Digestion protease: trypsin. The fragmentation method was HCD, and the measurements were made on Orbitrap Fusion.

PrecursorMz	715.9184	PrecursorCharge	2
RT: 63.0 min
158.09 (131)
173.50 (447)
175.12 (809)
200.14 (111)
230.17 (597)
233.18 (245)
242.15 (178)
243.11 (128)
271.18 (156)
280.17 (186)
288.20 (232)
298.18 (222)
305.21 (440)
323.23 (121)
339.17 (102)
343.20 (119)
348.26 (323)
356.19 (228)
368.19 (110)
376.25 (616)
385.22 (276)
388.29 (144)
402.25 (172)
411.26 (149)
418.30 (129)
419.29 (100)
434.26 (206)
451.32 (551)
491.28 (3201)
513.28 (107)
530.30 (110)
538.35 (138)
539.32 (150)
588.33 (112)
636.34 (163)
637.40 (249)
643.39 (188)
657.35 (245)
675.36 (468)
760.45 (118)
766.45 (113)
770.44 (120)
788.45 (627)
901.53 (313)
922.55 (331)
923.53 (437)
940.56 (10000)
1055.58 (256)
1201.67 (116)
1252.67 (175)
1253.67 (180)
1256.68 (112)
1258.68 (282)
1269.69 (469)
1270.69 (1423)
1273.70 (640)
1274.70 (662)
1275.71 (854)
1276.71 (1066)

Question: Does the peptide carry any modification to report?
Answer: Yes, report a TMTpro tag on the N-terminus.

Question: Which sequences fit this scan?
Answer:
1. (+304.21)-ADPSILQNLR (secure, 99%)

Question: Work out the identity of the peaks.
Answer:
158.09  y1-NH3
175.12  y1
242.15  int LQ
243.11  int QN
271.18  y2-NH3
280.17  int PSI-H2O
288.20  y2
298.18  int PSI
305.21  intact tag
348.26  a1
356.19  int LQN
376.25  b1
385.22  y3-NH3
402.25  y3
411.26  int PSIL
491.28  b2
513.28  y4-NH3
530.30  y4
539.32  int PSILQ
588.33  b3
643.39  y5
657.35  b4-H2O
675.36  b4
760.45  a5
770.44  b5-H2O
788.45  b5
901.53  b6
922.55  y8-H2O
923.53  y8-NH3
940.56  y8
1055.58  y9

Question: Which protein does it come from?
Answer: Coiled-coil domain-containing protein 93 (Ccdc93, Q5BJT7), residues 378 to 387.

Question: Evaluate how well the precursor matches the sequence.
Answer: The calculated m/z comes out at 715.9180, for an error of +0.6 ppm.

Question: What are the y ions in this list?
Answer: y1, y2, y3, y4, y5, y8 and y9.